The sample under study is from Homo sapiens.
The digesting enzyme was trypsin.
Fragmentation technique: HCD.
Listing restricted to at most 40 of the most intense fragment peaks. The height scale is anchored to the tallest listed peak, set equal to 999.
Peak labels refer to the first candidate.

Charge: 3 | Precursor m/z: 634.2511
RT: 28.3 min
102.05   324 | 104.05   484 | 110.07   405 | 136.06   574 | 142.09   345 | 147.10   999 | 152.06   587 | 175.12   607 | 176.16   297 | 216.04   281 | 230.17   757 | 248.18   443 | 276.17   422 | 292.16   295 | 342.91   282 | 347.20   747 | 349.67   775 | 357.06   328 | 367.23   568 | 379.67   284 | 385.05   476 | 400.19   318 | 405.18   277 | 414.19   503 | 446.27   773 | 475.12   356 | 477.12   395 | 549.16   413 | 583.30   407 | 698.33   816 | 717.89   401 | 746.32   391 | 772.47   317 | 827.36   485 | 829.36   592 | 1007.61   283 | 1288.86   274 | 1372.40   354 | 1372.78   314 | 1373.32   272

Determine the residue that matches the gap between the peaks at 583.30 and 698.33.
The spacing comes out at 115.03. That corresponds to aspartate (D), residue mass 115.03.

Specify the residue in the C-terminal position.
Arginine, symbol R.

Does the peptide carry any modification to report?
Yes, the peptide carries a TMT 6/10/11-plex tag on the N-terminus, oxidation on M6, phosphorylation on T7 and phosphorylation on Y9.

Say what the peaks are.
175.12 y1
276.17 y2
347.20 y3
446.27 y4
746.32 y6
367.23 b1
583.30 b3
292.16 b3^2+
698.33 b4
349.67 b4^2+
827.36 b5
414.19 b5^2+
829.36 y7-98
405.18 b5-18^2+
104.05 M immonium
110.07 H immonium
216.04 Y(ph) immonium
230.17 cleaved tag

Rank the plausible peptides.
[+229.1629]-HTDDEM[+15.9949]T[+79.9663]GY[+79.9663]VATR
Probability: 99%

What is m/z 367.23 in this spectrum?
The ion observed at m/z 367.23 is b1. It represents the first residue (H), charge 1+.

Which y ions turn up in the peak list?
y1, y2, y3, y4 and y6.